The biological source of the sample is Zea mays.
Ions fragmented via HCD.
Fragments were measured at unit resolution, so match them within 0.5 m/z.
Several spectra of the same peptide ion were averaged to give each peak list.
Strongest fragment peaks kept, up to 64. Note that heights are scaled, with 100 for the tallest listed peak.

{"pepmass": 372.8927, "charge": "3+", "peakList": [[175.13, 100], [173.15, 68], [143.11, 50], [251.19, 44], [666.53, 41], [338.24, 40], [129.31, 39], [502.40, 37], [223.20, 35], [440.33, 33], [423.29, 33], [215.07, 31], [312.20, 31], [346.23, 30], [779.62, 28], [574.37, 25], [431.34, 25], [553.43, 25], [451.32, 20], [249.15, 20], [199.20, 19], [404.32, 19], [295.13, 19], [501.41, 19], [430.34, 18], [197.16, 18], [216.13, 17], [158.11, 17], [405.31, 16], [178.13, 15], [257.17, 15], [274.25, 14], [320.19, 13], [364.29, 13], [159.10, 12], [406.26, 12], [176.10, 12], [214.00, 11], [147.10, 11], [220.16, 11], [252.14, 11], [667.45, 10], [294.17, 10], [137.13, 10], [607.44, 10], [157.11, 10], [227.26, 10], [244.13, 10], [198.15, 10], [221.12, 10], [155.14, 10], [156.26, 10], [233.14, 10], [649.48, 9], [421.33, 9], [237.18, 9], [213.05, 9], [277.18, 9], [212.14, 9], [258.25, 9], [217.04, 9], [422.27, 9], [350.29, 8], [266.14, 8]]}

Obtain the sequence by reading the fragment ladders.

Neutral mass 1115.656 Da (precursor m/z 372.8927, 3+).

Reading from the C-terminal end, the y series starts at water plus a proton (19.018):
y1 175.13: +156.11 = R
y2 312.20: +137.07 = H
y3 440.33: +128.13 = K/Q
y4 553.43: +113.10 = L/I
y5 666.53: +113.10 = L/I
y6 779.62: +113.09 = L/I
Delta mass, final y ion to intact peptide (MH+): 337.04 = a gap of unknown composition

Take a proton (1.007) as the start and read the b series from the N-terminus:
b 338.24: +337.23 = a gap of unknown composition
b 451.32: +113.08 = L/I

So far the sequence reads {337.23}LLL(K/Q)HR, with masses in place of the unread parts. L stands for leucine or isoleucine, which have the same mass.

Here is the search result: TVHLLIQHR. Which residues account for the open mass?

337.23 Da is TVH, whose residues add up to 337.175.
Whole peptide: calculated 1115.656 Da, measured 1115.656.

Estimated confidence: secure, 99%
Matched peaks:
158.11  y1-NH3
173.15  a2
175.13  y1
223.20  y5+++
277.18  y4++
312.20  y2
320.19  b3-H2O
338.24  b3
440.33  y3
451.32  b4
553.43  y4
666.53  y5
667.45  y5 M+1
779.62  y6